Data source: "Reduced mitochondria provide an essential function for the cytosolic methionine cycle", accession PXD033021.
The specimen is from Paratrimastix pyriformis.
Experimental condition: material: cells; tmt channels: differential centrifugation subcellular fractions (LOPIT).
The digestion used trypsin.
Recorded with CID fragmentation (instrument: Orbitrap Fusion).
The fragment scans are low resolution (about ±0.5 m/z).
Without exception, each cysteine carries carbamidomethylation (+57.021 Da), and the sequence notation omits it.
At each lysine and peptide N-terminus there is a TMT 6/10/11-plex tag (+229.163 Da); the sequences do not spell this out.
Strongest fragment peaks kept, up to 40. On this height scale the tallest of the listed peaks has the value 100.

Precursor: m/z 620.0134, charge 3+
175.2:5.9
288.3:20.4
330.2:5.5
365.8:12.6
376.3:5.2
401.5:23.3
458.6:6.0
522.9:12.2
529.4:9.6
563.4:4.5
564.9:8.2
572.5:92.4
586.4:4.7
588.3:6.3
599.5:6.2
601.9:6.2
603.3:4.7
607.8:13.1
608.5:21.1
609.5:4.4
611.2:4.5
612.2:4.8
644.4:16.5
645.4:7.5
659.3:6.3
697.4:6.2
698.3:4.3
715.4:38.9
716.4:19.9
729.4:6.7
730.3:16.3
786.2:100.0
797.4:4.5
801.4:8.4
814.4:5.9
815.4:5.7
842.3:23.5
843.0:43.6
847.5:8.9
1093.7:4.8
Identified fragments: 175.2 y1+; 288.3 y2+; 644.4 y5+; 715.4 y6+; 814.4 y7+; 564.9 y10++; 588.3 b4+; 659.3 b5+; 730.3 b6+; 365.8 b6++; 801.4 b7+; 458.6 b8++; 522.9 b9++; 572.5 b10++; 607.8 b11++; 729.4 b13++; 786.2 b14++; 842.3 b15++; 697.4 y6-H2O+; 797.4 y7-NH3+; 563.4 b10-H2O++; 376.3 a2+; 401.5 y3+ or b7++; 529.4 y4+ or y9++; 645.4 y5+ iso1; 716.4 y6+ iso1
Proposed peptides:
  SSIAAAADQVADQLLR (99%)
Mods: only the fixed ones; Chemical formula: C76[13C]4H137N22[15N]O27; Monoisotopic mass: 1857.0159 Da; Matched intensity: 79%; Cleavages seen: 11 of 15; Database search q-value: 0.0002